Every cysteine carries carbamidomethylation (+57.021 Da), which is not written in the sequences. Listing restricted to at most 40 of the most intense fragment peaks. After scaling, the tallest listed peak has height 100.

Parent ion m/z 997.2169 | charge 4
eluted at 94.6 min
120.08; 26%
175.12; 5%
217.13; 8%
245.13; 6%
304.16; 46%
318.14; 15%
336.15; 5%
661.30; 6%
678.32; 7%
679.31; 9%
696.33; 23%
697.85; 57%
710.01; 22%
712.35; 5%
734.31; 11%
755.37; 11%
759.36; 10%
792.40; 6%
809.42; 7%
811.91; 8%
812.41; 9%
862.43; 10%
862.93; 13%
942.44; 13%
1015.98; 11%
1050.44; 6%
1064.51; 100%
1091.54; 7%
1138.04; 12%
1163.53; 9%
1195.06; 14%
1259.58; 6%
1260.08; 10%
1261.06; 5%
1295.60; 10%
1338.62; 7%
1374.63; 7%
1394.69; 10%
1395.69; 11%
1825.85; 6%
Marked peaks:
| m/z | ion |
|---|---|
| 175.12 | y1 +R |
| 304.16 | y2 +E |
| 712.35 | y6 |
| 1394.69 | y12 |
| 697.85 | y12^2 |
| 755.37 | y13^2 +D |
| 811.91 | y14^2 +I |
| 862.43 | y15^2 +T |
| 942.44 | y16^2 +C |
| 1015.98 | y17^2 +F |
| 1064.51 | y18^2 +P |
| 710.01 | y18^3 |
| 1138.04 | y19^2 +F |
| 1195.06 | y20^2 +N |
| 1259.58 | y21^2 +E |
| 1338.62 | y23^2 +SA |
| 1825.85 | y32^2 |
| 336.15 | b3 +STF |
| 696.33 | b6 +FNV |
| 809.42 | b7 +L |
| 318.14 | b3-H2O |
| 678.32 | b6-H2O |
| 679.31 | b6-NH3 |
| 792.40 | b7-NH3 |
| 217.13 | internal-FP-CO |
| 245.13 | internal-FP |
| 734.31 | internal-PFCTID |
| 120.08 | Imm-F |
| 812.41 | y14^2 isotope |
| 862.93 | y15^2 isotope |
| 1260.08 | y21^2 isotope |
| 1395.69 | y12 isotope |
Rank 1: STFFNVLTNSQASAENFPFCTIDPNESRVPVPDER [high, 99%]
Calculated monoisotopic mass: 3984.8588 Da
Precursor error: -5.1 ppm
Protein: Obg-like ATPase 1 (OLA1, Q9NTK5)
Residues: 36-70

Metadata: Organism: Homo sapiens. Recorded for this sample: extract: whole proteome; method: triplex SILAC (light/medium/heavy), basic reversed-phase fractionation, Q Exactive; silac mix: light lenalidomide 1 uM, medium lenalidomide 10 uM, heavy DMSO; fraction: 23. The proteins were cleaved with trypsin. Fragmentation type: HCD.